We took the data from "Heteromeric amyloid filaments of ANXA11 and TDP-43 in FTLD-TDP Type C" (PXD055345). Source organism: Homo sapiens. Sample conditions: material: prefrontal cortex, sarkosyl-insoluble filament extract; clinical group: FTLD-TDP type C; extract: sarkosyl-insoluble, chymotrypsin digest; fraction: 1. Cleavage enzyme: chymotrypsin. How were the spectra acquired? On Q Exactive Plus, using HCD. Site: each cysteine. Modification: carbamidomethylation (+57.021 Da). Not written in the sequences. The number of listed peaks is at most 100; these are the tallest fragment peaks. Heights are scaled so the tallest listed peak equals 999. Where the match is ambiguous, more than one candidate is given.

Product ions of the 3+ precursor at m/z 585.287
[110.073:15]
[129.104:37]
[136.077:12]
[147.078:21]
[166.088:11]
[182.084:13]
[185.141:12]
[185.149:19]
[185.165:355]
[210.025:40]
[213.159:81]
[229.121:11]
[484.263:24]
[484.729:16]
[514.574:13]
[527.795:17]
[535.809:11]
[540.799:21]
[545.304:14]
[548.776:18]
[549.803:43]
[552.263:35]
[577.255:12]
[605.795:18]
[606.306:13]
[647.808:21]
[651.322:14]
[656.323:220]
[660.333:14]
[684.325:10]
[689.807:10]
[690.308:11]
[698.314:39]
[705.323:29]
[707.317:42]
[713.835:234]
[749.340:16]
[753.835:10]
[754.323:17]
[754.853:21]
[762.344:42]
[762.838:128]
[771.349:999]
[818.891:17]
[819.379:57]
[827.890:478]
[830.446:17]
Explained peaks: 147.078 y1 +Q; 545.304 y4 +RLE; 830.446 y6 +RE; 548.776 y8++ +HE; 605.795 y9++ +N; 656.323 y10++ +T; 713.835 y11++ +D; 771.349 y12++ +D; 827.890 y13++ +L; 552.263 y13+++; 213.159 b2 +VL; 647.808 y10-NH3++; 705.323 y11-NH3++; 762.344 y12-H2O++; 762.838 y12-NH3++; 818.891 y13-H2O++; 819.379 y13-NH3++; 185.165 a2; 110.073 imm. H
Call: VLDDTNHERERLEQ
How sure: confident
Formula: C71H116N24O28
Calculated mass: 1752.8391 Da
Matched intensity: 84%
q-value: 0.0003
Source protein: 2',3'-cyclic-nucleotide 3'-phosphodiesterase (CNP, P09543)
Position in protein: 120-133
Organism: Homo sapiens
Specificity: one end was not made by the enzyme
Residues whose order the peaks leave open: H7-E8, R9-E10, R11-E13